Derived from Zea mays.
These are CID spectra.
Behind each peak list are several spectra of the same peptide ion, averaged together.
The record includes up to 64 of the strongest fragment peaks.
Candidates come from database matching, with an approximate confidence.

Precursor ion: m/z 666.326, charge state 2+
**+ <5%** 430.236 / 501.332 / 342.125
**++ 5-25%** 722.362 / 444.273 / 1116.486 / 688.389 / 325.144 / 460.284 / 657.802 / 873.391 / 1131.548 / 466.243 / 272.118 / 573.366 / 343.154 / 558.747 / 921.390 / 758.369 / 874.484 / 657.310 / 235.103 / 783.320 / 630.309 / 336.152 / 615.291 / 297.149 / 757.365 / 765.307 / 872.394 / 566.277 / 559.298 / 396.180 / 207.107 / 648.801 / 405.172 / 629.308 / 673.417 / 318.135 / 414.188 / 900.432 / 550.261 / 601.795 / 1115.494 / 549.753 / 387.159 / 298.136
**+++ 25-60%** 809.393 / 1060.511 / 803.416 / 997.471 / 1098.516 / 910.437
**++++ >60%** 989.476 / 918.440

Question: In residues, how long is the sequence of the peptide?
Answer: Its length is 13 residues.

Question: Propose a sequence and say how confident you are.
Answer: EAAAADDDLSVVR 99%

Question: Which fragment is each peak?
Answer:
272.118 → b3
325.144 → b4-H2O
343.154 → b4
396.180 → b5-H2O
414.188 → b5
460.284 → y4
566.277 → y11++
573.366 → y5
601.795 → y12++
657.310 → p-H2O++
657.802 → p-NH3++
688.389 → y6
803.416 → y7
900.432 → y8-H2O
918.440 → y8
989.476 → y9
1060.511 → y10
1131.548 → y11

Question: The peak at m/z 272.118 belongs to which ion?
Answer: Peak m/z 272.118 -> b3: the first 3 residues (EAA), charge 1+.

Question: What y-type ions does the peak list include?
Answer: y4, y5, y6, y7, y8, y9, y10, y11 and y12.

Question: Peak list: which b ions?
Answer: b3, b4 and b5.